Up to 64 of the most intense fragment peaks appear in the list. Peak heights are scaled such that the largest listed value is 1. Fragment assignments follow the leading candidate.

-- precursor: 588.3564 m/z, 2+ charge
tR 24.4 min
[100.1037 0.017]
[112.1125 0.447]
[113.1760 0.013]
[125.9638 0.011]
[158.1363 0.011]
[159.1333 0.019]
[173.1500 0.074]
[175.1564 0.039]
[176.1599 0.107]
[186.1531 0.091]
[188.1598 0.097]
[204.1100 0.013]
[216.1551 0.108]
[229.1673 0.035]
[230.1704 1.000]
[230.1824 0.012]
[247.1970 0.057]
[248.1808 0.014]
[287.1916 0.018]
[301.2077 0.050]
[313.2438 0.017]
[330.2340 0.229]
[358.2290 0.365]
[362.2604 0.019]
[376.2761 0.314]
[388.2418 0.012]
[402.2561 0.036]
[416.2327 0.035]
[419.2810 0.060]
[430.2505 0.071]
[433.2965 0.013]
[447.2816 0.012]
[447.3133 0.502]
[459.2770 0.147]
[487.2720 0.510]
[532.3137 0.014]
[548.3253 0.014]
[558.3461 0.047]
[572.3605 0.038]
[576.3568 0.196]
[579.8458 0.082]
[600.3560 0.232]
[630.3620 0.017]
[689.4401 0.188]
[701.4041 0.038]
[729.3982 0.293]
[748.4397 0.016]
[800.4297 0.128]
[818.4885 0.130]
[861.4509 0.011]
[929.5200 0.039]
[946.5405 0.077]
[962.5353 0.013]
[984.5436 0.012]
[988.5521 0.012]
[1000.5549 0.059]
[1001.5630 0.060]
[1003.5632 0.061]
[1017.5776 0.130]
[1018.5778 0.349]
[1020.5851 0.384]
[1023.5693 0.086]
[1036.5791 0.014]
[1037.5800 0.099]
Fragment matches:
mz,ion
376.2761,y1 +K(tmt)
447.3133,y2 +A
576.3568,y3 +E
689.4401,y4 +L
416.2327,b2 +(tmt)-EG
487.2720,b3 +A
600.3560,b4 +L
729.3982,b5 +E
800.4297,b6 +A
558.3461,y3-H2O
388.2418,a2
459.2770,a3
572.3605,a4
701.4041,a5
579.8458,precursor-NH3 2+
230.1704,intact tag
Assignment: (tmt)-EGALEAK(tmt), 0.95
Chemical formula: C46[13C]8H92N10[15N]2O16
Theoretical neutral mass: 1174.6963 Da
Explained intensity: 51%
Bonds covered: 5 of 6
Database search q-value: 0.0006
From protein: Nephrocystin-3 (Nphp3, Q7TNH6)
Protein's organism: Mus musculus
Precursor neutral mass: 1174.698 Da

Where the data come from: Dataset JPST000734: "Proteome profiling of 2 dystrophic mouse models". Source organism: Mus musculus. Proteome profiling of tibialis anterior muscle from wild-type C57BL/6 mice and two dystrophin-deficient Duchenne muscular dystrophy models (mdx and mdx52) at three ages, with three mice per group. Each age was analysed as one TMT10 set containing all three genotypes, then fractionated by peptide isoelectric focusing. Experimental condition: strain: C57BL/6 background; material: tibialis anterior muscle; health: mixed: healthy and Duchenne muscular dystrophy models; time: 80 weeks of age; multiplexed genotypes: wild type, mdx, mdx52 (3 mice each); fraction: IEF fraction 49. The peptides result from digestion with trypsin. Instrument used: Q Exactive. Fragmentation used: HCD.